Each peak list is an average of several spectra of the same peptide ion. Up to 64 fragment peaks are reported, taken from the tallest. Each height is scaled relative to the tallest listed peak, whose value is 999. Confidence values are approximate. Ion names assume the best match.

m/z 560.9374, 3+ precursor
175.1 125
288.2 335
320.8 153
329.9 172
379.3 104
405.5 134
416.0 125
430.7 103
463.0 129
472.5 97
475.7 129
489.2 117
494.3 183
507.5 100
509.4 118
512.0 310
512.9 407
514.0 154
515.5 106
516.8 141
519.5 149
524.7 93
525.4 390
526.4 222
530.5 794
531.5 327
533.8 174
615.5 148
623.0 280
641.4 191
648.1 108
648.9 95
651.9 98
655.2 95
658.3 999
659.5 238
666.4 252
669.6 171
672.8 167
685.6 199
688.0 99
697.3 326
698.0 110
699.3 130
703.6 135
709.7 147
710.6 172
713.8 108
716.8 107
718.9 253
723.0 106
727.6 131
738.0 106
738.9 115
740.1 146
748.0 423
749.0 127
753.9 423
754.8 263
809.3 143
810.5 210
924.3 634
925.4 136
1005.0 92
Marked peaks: 175.1 (y1 +R) | 288.2 (y2 +I) | 658.3 (y5 +QNQ) | 379.3 (y6^2 +V) | 472.5 (y8^2 +AD) | 623.0 (y11^2 +SVD) | 666.4 (y12^2 +S) | 809.3 (b7) | 924.3 (b8 +D) | 512.0 (b9^2 +V) | 697.3 (b12^2 +QNQ) | 753.9 (b13^2 +I) | 925.4 (b8 iso1)
Best hit: YWSSVDADVQNQIR 0.99
Mods: none; Chemical formula: C73H109N21O25; Calculated monoisotopic mass: 1679.7903 Da; Backbone bonds with an ion: 8 of 13; Stretches of unproven order: Y1-W2, S4-D6, Q10-Q12

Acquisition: Sample origin: Schizosaccharomyces pombe. Dissociation method: CID. The fragment scans are low resolution (about ±0.5 m/z).